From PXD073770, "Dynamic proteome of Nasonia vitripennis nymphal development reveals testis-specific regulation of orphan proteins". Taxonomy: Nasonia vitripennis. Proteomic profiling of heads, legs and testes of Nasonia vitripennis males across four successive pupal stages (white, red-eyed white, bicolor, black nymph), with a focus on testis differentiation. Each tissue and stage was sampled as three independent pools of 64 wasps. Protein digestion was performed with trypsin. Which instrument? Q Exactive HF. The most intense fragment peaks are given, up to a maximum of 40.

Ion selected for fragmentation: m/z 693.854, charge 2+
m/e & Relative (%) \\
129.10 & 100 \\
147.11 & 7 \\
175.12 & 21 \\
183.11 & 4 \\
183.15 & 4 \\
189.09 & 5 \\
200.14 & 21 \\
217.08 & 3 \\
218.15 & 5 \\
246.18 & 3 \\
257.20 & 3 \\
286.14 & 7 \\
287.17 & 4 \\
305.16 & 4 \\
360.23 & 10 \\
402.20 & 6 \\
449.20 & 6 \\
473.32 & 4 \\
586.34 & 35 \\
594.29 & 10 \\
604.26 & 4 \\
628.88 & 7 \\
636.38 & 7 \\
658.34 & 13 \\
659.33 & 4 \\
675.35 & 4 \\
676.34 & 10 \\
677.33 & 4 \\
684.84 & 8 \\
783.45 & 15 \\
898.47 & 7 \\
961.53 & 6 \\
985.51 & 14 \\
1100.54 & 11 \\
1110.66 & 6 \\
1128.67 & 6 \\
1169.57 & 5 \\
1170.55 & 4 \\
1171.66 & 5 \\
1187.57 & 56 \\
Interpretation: AKSDSDFYIGKR
Confidence: 0.99
Modifications: none
Theoretical neutral mass: 1385.6939 Da
Protein match: Large ribosomal subunit protein eL33 (A0A7M7QF19)
Residues: 67-78
Measured neutral mass: 1385.693 Da
Fragment assignments:
175.12 → y1
183.11 → b2-17
200.14 → b2
287.17 → b3
360.23 → y3
402.20 → b4
473.32 → y4
594.29 → y10^2
604.26 → b6
636.38 → y5
658.34 → y11^2
783.45 → y6
898.47 → y7
985.51 → y8
1100.54 → y9
1169.57 → y10-18
1170.55 → y10-17
1187.57 → y10